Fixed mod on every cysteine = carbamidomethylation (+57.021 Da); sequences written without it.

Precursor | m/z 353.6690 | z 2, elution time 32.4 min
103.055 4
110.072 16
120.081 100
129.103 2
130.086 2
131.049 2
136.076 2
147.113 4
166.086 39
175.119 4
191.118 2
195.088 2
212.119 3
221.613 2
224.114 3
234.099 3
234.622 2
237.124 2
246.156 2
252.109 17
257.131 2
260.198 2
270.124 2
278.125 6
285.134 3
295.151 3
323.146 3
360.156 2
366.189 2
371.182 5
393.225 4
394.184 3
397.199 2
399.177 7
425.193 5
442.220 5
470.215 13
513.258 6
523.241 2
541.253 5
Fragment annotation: 120.081 immonium F | 166.086 y1 | 252.109 b3 | 110.072 immonium H | 470.215 b5 | 399.177 b4 | 513.258 a6 | 541.253 b6 | 371.182 a4 | 442.220 a5 | 285.134 int HF | 234.099 b3-H2O | 224.114 a3 | 237.124 y2 | 195.088 int GH | 523.241 b6-H2O
Plausible peptides: {"GGHFAAF": "high, 90%"}
Mods: none; Formula: C34H43N9O8; Share of listed intensity explained: 77%; Source protein: Epoxide hydrolase 1 (EPHX1, P07099); Taxon: Homo sapiens; Specificity: one end was not made by the enzyme; Order not fixed by the main ion series: G1-H3

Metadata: Taxon: Homo sapiens. Recorded for this sample: material: brain microvessels; extract: tryptic peptides (FASP). Protein digestion was performed with trypsin. Instrument and fragmentation method: Q Exactive HF, HCD.